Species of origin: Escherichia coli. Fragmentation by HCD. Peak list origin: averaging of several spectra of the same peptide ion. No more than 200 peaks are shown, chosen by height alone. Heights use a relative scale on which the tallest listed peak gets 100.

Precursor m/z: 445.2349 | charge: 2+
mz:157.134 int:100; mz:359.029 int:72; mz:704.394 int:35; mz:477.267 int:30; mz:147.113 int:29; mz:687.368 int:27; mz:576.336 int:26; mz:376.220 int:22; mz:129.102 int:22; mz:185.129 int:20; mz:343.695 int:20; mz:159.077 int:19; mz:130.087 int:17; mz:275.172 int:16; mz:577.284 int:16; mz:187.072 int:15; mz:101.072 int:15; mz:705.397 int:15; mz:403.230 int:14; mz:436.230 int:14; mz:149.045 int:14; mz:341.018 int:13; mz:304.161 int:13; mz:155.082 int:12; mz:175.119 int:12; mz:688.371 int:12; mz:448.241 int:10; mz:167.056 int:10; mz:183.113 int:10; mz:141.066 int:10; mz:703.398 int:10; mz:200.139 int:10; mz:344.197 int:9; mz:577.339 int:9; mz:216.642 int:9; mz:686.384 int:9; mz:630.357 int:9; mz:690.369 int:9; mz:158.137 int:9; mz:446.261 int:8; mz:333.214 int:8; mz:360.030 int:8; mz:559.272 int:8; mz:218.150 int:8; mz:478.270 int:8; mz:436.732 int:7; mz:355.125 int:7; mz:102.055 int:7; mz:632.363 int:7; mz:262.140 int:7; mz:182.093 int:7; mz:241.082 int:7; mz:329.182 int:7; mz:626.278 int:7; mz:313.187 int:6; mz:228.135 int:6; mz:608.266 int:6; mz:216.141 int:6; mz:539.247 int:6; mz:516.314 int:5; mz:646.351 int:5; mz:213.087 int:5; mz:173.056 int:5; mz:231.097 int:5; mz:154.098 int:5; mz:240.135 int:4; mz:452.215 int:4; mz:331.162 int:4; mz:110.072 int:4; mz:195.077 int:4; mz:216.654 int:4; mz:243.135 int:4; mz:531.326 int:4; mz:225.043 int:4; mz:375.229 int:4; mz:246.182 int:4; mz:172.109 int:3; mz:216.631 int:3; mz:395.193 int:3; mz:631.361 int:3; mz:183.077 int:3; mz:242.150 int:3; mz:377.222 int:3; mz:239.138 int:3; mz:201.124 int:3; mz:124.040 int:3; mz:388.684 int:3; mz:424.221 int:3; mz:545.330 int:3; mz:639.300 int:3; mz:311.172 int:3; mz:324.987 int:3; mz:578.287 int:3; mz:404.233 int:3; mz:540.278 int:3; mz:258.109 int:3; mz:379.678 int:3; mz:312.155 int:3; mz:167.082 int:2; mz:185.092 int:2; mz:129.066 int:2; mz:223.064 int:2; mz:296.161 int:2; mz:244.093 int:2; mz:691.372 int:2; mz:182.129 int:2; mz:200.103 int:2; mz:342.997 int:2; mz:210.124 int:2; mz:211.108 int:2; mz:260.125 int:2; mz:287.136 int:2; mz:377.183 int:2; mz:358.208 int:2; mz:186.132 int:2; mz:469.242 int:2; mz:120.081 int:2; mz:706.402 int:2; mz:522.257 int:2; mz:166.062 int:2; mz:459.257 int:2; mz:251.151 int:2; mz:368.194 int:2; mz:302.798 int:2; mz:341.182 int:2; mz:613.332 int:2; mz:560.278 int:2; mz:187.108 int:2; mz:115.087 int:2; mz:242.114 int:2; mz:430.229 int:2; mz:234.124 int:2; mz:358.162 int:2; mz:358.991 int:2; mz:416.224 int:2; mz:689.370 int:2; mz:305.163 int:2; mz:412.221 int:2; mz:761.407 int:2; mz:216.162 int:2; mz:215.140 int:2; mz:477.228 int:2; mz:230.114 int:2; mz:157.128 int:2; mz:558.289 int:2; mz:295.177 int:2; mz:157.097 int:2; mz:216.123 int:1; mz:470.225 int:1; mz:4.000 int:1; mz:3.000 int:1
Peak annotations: 147.113 = y1+, 129.102 = y1-H2O+, 159.077 = a2+, 130.087 = y1-NH3+, 187.072 = b2+, 436.230 = p-H2O++, 703.398 = y7+, 436.732 = p-H2O++ isotope, 102.055 = immonium E, 632.363 = y6+, 262.140 = y2+, 375.229 = y3+, 545.330 = y5+, 258.109 = b3+, 230.114 = a3+
Candidate: GEASVAIDK
P(correct): 95%
Other candidates: none in contention
Explained intensity: 15% | Backbone bonds with an ion: 6 of 8
Probable second peptide in the scan: QALEDSVK (2+, m/z 445.23): 200.103 = b2+, 246.182 = y2+, 313.187 = b3+, 333.214 = y3+, 448.241 = y4+, 577.284 = y5+, 690.369 = y6+, 761.407 = y7+